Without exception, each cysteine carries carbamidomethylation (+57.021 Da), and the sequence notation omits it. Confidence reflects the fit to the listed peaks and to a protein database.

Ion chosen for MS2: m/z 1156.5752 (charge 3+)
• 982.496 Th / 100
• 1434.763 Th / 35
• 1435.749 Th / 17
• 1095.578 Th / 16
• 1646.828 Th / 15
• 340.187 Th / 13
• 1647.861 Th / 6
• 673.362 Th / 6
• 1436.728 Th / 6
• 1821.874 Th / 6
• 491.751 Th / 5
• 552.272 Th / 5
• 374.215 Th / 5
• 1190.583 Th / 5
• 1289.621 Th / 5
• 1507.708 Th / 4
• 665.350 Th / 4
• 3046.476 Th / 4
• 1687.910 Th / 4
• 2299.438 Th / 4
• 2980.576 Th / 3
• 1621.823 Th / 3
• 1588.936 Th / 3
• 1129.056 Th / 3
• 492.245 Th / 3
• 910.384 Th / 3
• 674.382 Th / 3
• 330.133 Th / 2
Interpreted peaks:
374.22,y4
673.36,y7
982.50,y10
491.75,y10^2+
1095.58,y11
1434.76,y14
1646.83,y16
1289.62,b12
1821.87,b17
340.19,internal-PEI
665.35,internal-PDPEIL
ID: EMVGTMNKDAIVFALSNPDPEILPPDALDAGAR
ID confidence: 90%
Calculated monoisotopic mass: 3466.7112 Da
Precursor error: -2.2 ppm
Intensity explained: 73%
Backbone bonds with an ion: 7 of 32
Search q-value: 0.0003
Taxon: Nitrososphaera viennensis
Precursor neutral mass: 3466.704 Da
Order not shown by the fragments: E1-V12, F13-N17, P18-D19, P20-I22, P24-D26, A27-D29, A30-R33

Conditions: Sample from Nitrososphaera viennensis EN76. Recorded for this sample: strain: EN76; material: cells; treatment: copper limitation (TETA chelator); time: 13 days; extract: TRIzol protein extract. The peptides come from proteins digested with trypsin. These spectra were measured on Q Exactive Plus. Peaks come from MaxQuant's processed lists, in which most multiply charged fragments are given as 1+.